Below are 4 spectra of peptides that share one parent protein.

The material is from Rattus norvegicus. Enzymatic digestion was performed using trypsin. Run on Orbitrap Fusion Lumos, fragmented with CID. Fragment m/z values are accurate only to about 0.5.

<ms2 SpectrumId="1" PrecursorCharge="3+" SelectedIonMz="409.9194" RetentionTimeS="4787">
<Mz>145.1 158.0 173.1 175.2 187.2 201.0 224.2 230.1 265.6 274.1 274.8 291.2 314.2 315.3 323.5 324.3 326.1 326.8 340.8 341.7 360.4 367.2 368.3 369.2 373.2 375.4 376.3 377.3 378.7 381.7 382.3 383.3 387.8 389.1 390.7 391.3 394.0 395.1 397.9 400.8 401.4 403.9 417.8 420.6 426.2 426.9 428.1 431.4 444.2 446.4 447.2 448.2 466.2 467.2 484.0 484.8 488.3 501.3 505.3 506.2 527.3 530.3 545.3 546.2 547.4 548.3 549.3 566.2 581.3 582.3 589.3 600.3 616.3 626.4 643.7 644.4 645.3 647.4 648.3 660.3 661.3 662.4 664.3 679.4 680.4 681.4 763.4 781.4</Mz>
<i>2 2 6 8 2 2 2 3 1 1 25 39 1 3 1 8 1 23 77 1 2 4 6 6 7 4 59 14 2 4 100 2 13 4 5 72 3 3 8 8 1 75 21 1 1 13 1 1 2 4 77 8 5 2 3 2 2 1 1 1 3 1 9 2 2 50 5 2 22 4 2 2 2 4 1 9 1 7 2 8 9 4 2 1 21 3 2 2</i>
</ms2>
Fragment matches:
y1 +K[TMT6plex]	376.3
y2 +A	447.2
y3 +T	548.3
y3++	274.8
y4 +V	647.4
y4++	324.3
y5++ +D	381.7
b1 +[TMT6plex]-H	367.2
b2 +V	466.2
b3 +D	581.3
b3++	291.2
b4 +V	680.4
b4++	340.8
b5++ +T	391.3
b6++ +A	426.9
b6-H2O++	417.8
p-H2O+++	403.9
y1 13C	377.3
b2 13C	467.2
y3 13C	549.3
b3 13C	582.3
y4 13C	648.3
b4 13C	681.4
Leading candidate: [TMT6plex]-HVDVTAK[TMT6plex]
Confidence: 0.99
Next best: -

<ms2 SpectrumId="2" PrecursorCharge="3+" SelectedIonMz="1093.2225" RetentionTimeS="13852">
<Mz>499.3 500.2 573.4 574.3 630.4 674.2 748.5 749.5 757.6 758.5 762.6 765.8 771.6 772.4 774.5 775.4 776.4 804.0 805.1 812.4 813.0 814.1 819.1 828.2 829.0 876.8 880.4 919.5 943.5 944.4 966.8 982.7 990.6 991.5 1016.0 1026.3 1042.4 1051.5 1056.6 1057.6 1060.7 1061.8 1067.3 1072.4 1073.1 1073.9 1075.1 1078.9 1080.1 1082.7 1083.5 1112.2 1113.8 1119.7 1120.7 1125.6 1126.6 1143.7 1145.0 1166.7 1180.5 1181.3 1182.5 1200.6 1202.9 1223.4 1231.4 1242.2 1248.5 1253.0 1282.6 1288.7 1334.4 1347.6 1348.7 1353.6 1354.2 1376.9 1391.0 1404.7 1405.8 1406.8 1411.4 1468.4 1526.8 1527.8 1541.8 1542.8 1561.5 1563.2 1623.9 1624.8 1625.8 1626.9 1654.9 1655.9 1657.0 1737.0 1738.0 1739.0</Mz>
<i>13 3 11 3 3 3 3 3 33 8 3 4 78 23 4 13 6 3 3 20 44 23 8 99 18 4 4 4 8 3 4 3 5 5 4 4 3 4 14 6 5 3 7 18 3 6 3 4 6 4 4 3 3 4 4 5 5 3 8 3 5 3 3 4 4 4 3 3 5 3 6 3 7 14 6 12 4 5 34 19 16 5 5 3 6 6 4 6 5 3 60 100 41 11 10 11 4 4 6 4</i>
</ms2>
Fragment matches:
y4	499.3
y7 +C[Carbamidomethyl]FI	919.5
y8 +A	990.6
y9 +E	1119.7
y10 +Y	1282.6
y12 +PF	1526.8
y13 +P	1623.9
y13++	812.4
y14 +L	1737.0
y24++	1353.6
b3 +[TMT6plex]-DID	573.4
b5 +TT	775.4
b7 +PA	943.5
b8 +I	1056.6
b9 +S	1143.7
b10 +G	1200.6
b11 +F	1347.6
b12 +G	1404.7
b13 +H	1541.8
b13++	771.6
b14 +L	1654.9
b14++	828.2
b18++	1080.1
b19++ +E	1145.0
b9-H2O	1125.6
y4 13C	500.2
b3 13C	574.3
b5 13C	776.4
b7 13C	944.4
b8 13C	1057.6
b11 13C	1348.7
b12 13C	1405.8
y12 13C	1527.8
b14 13C	1655.9
Leading candidate: [TMT6plex]-DIDTTPAISGFGHLPPFYEAC[Carbamidomethyl]FIPVQR
Confidence: 0.99
Next best: -

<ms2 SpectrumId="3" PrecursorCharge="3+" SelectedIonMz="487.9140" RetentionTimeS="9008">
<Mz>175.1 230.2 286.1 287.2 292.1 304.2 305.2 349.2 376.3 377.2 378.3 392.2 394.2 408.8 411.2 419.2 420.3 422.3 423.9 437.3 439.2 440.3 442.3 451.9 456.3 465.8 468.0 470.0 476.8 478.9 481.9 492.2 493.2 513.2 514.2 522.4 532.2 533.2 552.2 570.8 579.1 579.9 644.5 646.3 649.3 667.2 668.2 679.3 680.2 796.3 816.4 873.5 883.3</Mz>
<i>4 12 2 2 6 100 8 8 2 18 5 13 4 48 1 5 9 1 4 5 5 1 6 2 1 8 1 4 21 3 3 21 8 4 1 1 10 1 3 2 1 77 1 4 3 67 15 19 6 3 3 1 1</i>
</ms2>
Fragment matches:
y1 +R	175.1
y2 +E	304.2
y3 +D	419.2
y4 +L	532.2
y5 +F	679.3
y6 +H	816.4
y6++	408.8
y7++ +G	437.3
b1 +[TMT6plex]-F	377.2
b2 +D	492.2
b4 +PG	646.3
b5++ +H	392.2
b6++ +F	465.8
b8++ +LD	579.9
y8-H2O++	476.8
b7-H2O++	513.2
a1	349.2
b1 13C	378.3
b2 13C	493.2
y4 13C	533.2
y5 13C	680.2
Leading candidate: [TMT6plex]-FDPGHFLDER
Confidence: 0.99
Next best: -

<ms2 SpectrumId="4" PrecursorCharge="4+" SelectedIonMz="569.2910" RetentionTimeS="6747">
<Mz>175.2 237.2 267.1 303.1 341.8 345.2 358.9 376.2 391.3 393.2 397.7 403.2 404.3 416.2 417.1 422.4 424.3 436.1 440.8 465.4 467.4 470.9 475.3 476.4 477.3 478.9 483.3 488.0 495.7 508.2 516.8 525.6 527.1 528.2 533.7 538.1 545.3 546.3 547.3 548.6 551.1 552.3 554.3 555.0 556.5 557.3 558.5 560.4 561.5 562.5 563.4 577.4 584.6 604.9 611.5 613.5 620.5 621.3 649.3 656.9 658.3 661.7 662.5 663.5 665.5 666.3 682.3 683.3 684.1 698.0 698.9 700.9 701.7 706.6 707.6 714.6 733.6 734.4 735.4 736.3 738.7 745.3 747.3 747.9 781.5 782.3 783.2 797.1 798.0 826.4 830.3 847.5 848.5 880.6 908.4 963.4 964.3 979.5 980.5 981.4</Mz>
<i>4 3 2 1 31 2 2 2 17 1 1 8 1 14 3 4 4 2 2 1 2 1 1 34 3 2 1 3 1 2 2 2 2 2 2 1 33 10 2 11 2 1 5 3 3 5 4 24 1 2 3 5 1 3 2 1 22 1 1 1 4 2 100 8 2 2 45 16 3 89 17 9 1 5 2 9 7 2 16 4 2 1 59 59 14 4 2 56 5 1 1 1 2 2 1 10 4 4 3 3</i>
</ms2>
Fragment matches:
y1 +R	175.2
y3 +IQ	416.2
y4 +E	545.3
y5 +H	682.3
y5++	341.8
y6 +V	781.5
y6++	391.3
y8++ +AV	476.4
y12++	714.6
b5++	424.3
b7++ +PY	554.3
b8++ +T	604.9
b9++ +D	662.5
b10++ +A	698.0
b11++ +V	747.3
b12++ +V	797.1
b14+++ +HE	620.5
b16+++ +IQ	700.9
a3	560.4
y3 13C	417.1
y4 13C	546.3
y5 13C	683.3
y6 13C	782.3
Leading candidate: [TMT6plex]-DRSQMPYTDAVVHEIQR
Confidence: 0.99
Next best: -

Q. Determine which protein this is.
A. Cytochrome P450 2C11 (Cyp2c11, P08683).

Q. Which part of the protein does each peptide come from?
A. HVDVTAK (316-322), DRSQMPYTDAVVHEIQR (341-357), FDPGHFLDER (407-416), DIDTTPAISGFGHLPPFYEACFIPVQR (466-492).

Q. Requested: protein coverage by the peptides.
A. 61 of 500 amino acid residues (12%).